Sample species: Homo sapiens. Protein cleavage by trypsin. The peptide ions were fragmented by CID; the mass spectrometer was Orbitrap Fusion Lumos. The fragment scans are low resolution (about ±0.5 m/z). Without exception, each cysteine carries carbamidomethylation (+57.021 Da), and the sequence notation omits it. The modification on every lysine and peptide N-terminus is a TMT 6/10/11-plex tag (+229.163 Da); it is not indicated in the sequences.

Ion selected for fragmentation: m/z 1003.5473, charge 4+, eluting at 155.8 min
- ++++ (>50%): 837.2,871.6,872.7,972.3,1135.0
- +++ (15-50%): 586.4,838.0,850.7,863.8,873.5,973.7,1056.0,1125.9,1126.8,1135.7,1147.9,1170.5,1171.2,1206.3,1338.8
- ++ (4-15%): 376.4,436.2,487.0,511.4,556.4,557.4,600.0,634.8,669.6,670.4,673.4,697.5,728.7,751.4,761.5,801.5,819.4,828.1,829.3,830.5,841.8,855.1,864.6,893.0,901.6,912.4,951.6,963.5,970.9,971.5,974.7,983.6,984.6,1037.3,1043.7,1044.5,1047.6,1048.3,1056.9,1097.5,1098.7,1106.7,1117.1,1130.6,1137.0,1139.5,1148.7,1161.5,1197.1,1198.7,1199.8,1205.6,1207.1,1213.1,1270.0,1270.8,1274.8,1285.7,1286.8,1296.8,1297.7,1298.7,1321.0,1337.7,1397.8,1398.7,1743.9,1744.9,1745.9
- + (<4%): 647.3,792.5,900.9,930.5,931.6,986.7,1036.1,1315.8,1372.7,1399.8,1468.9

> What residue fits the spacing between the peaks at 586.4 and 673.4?
Delta = 87.0; match: serine (S) (residue mass 87.0).

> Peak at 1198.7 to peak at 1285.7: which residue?
The residue mass of serine (S) is 87.0, which matches the gap of 87.0.

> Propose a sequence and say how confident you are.
#1 PLASVTNANTSSTQAAPVAVTTPTVSSGQATPTSPIK | near certain

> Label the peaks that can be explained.
376.4 is y1, 511.4 is b3, 586.4 is y3, 669.6 is a5, 673.4 is y4, 697.5 is b5, 837.2 is b15^2+, 850.7 is y15^2+, 871.6 is y6, 872.7 is b16^2+, 912.4 is b7, 972.3 is y7, 983.6 is b8, 984.6 is b8 isotope, 1043.7 is y8, 1056.0 is b20^2+, 1097.5 is b9, 1098.7 is b9 isotope, 1125.9 is y21-H2O^2+, 1135.0 is y21^2+, 1147.9 is b22-H2O^2+, 1170.5 is y22^2+ or a10, 1198.7 is b10, 1199.8 is b10 isotope, 1270.0 is y24^2+, 1285.7 is b11, 1315.8 is y11, 1372.7 is b12, 1398.7 is y27-NH3^2+ or y27-H2O^2+, 1743.9 is b16, 1744.9 is b16 isotope